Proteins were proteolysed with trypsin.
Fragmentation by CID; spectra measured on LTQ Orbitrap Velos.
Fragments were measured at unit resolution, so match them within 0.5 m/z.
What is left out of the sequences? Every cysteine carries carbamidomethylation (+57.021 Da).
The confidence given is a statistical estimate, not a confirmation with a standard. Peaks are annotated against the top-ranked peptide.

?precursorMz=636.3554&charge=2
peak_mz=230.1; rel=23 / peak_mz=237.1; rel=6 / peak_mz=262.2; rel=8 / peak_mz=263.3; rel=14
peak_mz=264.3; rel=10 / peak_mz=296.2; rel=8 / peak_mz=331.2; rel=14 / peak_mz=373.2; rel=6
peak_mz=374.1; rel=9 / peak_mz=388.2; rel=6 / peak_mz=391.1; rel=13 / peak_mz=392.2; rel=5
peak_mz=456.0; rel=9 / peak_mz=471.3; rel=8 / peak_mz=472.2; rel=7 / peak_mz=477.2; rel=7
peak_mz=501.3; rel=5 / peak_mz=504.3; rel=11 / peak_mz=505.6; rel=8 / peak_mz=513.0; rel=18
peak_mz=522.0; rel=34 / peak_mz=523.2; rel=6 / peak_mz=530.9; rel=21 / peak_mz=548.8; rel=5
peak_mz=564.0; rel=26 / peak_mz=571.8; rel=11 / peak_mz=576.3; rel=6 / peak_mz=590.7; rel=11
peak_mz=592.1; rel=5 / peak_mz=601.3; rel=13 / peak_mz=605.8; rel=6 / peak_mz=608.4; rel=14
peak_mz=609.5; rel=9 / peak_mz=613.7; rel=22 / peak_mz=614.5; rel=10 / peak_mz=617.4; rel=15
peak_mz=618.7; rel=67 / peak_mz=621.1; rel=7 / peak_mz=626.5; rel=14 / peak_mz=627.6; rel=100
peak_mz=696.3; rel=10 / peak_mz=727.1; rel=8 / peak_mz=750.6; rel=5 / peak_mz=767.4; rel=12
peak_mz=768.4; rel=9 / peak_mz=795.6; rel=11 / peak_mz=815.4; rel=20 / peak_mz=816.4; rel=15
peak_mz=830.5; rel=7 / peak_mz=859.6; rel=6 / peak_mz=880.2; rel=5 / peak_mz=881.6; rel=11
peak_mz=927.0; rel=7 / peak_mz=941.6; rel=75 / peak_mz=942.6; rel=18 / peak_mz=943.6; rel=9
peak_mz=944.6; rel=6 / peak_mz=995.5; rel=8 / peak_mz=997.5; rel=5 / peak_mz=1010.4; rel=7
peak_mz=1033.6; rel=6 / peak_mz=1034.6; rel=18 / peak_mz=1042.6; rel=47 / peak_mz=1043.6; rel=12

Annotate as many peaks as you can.
627.6 [prec-18^2] | 941.6 [y8] | 1042.6 [y9] | 522.0 [y9^2] | 230.1 [b2] | 513.0 [y9-18^2] | 942.6 [y8 iso1] | 617.4 [y5] | 331.2 [b3] | 391.1 [y3] | 1043.6 [y9 iso1] | 504.3 [y4] | 881.6 [b8] | 374.1 [y3-17] | 471.3 [y8^2] | 262.2 [y2] | 1010.4 [b9] | 373.2 [y3-18]

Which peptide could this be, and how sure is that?
TQTPQVLIESR [99%]

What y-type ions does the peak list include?
y2, y3, y4, y5, y8 and y9.

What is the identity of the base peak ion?
Ion: prec-18^2. m/z: 627.6. Corresponds to the whole peptide after loss of water.

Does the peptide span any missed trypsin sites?
The peptide contains none.

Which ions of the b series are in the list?
b2, b3, b8 and b9.